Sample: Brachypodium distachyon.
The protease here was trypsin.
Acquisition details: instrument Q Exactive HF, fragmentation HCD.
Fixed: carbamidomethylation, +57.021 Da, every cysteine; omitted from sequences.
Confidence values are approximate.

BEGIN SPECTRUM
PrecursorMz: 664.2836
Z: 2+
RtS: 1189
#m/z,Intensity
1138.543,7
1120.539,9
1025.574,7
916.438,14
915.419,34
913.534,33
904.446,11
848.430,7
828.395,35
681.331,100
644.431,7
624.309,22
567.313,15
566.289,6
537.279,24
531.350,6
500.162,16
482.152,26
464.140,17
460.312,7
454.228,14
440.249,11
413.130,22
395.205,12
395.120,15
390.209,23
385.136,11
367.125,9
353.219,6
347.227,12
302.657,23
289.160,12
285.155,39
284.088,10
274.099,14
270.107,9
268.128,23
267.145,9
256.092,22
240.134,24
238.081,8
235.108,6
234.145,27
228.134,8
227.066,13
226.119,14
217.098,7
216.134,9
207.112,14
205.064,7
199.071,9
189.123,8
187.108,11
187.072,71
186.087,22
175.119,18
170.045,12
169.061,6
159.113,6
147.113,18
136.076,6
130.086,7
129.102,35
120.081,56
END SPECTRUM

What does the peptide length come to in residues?
Residue count: 12.

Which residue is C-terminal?
Arginine, written R.

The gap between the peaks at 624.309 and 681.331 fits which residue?
A difference of 57.022 is observed; it matches glycine (G), residue mass 57.021.

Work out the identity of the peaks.
120.081	imm F
169.061	int. GE-H2O
175.119	y(1)
187.072	int. GE
199.071	a(2)
207.112	int. SF-CO
217.098	int. SF-H2O
227.066	b(2)
235.108	int. SF
256.092	a(3)
284.088	b(3)
289.160	y(2)
385.136	a(4)
390.209	y(3)
395.120	b(4)-H2O
413.130	b(4)
482.152	b(5)-H2O
500.162	b(5)
537.279	y(4)
624.309	y(5)
681.331	y(6)
828.395	y(7)

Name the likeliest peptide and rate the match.
[Gln->pyro-Glu]-QDGESFGSFTNR (confidence 0.99)
Likely also present: QGVQPGDLAIISK (2+), giving y(1) 147.113, b(2) 186.087, y(2) 234.145, b(3) 285.155, y(3) 347.227, y(4) 460.312, y(5) 531.350, y(6) 644.431, y(9) 913.534